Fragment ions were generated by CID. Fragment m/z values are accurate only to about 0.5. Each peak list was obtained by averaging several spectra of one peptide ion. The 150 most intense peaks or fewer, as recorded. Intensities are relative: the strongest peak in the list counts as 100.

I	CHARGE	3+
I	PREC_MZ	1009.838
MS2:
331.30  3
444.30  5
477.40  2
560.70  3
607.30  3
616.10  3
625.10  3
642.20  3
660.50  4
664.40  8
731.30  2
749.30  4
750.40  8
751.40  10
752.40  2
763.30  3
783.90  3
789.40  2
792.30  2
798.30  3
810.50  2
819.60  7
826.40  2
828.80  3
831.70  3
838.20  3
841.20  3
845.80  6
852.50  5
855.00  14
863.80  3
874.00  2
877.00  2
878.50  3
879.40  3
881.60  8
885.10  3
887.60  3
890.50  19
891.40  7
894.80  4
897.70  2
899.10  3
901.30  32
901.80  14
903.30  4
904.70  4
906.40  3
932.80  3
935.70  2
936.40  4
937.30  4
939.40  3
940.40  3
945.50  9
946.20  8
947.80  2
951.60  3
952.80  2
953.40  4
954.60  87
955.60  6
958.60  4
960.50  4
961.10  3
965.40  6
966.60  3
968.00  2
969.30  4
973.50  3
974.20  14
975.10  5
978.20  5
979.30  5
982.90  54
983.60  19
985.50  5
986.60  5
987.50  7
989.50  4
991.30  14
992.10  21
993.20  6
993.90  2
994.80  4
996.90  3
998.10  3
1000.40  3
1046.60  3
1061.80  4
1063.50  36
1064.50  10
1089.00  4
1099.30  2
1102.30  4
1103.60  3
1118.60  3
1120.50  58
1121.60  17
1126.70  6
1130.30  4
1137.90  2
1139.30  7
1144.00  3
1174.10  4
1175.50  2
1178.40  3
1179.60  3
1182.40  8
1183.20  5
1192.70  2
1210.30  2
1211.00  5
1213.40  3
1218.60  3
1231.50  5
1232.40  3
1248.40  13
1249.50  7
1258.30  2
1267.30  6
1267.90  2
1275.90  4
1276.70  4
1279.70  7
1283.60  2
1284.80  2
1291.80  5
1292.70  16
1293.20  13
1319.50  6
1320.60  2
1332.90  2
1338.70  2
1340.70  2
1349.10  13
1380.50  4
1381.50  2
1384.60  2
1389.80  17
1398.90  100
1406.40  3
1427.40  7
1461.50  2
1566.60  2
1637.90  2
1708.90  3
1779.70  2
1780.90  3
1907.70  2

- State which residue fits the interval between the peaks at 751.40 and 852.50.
  Observed 101.10, residue mass 101.05, matched to threonine (T).

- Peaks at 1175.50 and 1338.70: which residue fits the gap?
  Gap of 163.20 observed, consistent with residue mass 163.06 for tyrosine (Y).

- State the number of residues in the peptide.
  It has 29 residues.

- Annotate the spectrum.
  y4: 444.30
y5: 607.30
y6: 664.40
y15^2: 731.30
y7: 751.40
y7 13C: 752.40
b7: 792.30
y8: 852.50
b16^2: 855.00
b17^2: 890.50
b8: 906.40
b18-18^2: 945.50
b18^2: 954.60
b19-18^2: 974.20
b19^2: 982.90
b9-18: 985.50
y10: 1063.50
y10 13C: 1064.50
y11: 1120.50
y11 13C: 1121.60
b11: 1175.50
b23^2: 1182.40
b24^2: 1211.00
y12: 1248.40
y12 13C: 1249.50
b25^2: 1292.70
b12: 1338.70
b26^2: 1349.10
b27^2: 1398.90

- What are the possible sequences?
  IHILPSMNPDGYEVAAAQGPNTSGYLVGR
Confidence: 99%

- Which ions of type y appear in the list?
  y4, y5, y6, y7, y8, y10, y11, y12 and y15.

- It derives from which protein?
  Carboxypeptidase N catalytic chain (Cpn1, Q9EQV8), residues 123 to 151.

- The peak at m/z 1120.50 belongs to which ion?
  At m/z 1120.50 the ion is y11, which denotes the last 11 residues (GPNTSGYLVGR), charge 1+.